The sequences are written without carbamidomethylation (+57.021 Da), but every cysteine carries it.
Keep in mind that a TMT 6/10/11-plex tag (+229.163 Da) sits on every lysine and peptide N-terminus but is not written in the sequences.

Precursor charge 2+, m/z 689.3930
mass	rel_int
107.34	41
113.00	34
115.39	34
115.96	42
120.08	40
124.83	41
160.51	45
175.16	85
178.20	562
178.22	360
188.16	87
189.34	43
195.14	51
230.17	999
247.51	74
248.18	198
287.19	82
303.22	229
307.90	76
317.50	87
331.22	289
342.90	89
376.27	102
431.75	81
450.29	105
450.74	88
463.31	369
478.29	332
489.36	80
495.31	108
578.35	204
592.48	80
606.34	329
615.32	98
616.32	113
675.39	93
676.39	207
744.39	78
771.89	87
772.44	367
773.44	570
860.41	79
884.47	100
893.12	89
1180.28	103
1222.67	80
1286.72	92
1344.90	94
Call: TFQPPDSK (confident, 99%)
Formula: C57[13C]8H102N12[15N]2O18
Theoretical neutral mass: 1376.7706 Da
Backbone bonds with an ion: 6 of 7
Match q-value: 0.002
Species: Mus musculus
Neutral mass: 1376.771 Da
Residues the ladder does not order: P5-D6
Peak annotations:
intact tag 230.17
y2 463.31
y5 772.44
b2 478.29
b3 606.34
b1 331.22
a1 303.22
a3 578.35
a2 450.29
y1 376.27
y4 675.39
Imm-F 120.08

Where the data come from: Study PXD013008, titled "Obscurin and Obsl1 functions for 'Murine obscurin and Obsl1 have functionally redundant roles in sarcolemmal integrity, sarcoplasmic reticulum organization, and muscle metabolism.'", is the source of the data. Derived from Mus musculus. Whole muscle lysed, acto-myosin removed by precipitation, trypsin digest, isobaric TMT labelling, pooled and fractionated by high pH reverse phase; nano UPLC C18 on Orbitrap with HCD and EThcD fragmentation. Sample details: run type: fraction series; material: soleus muscle. The digest was prepared with trypsin. Instrument = LTQ Orbitrap Elite; fragmentation = HCD.